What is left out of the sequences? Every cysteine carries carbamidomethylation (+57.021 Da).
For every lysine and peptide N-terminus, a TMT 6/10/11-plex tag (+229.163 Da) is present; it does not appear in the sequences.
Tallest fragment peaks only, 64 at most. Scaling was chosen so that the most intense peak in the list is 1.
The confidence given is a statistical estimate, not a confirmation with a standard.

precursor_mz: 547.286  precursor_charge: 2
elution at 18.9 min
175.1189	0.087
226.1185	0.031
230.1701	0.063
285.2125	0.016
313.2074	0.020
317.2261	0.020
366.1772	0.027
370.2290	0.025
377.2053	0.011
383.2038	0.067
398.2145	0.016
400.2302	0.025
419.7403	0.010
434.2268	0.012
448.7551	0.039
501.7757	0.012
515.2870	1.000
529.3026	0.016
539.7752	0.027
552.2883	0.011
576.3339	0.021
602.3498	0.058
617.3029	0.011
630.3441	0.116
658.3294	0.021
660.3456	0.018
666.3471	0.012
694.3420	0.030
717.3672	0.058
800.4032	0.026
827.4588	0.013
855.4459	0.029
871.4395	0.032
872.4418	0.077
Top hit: M[Oxidation]GPYPQR, probable, 90%
Theoretical neutral mass: 1092.5589 Da
Intensity explained: 74%
Bonds covered: 4 of 6
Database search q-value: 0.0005
Neutral mass: 1092.557 Da
Residues whose order the peaks leave open: P3-Y4, P5-Q6
Explained peaks: 515.2870 -> prec-CH4SO++ | 630.3441 -> b4-CH4SO | 175.1189 -> y1 | 383.2038 -> y3-NH3 | 230.1701 -> cleaved tag | 717.3672 -> y6 | 694.3420 -> b4 | 370.2290 -> b2-CH4SO | 400.2302 -> y3 | 660.3456 -> y5 | 666.3471 -> a4 | 434.2268 -> b2 | 377.2053 -> b1

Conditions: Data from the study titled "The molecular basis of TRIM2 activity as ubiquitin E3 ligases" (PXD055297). Species in the dataset: Homo sapiens and Mus musculus. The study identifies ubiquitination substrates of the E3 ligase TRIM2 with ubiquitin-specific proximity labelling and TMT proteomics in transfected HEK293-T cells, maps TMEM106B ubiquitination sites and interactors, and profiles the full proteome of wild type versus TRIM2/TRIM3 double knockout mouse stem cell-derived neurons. Experimental condition: method: TMT isobaric labelling, high pH reversed-phase fractionation, nanoLC-MS/MS DDA; fraction: fraction 10. Protease used: trypsin. Precursor fragmentation: HCD.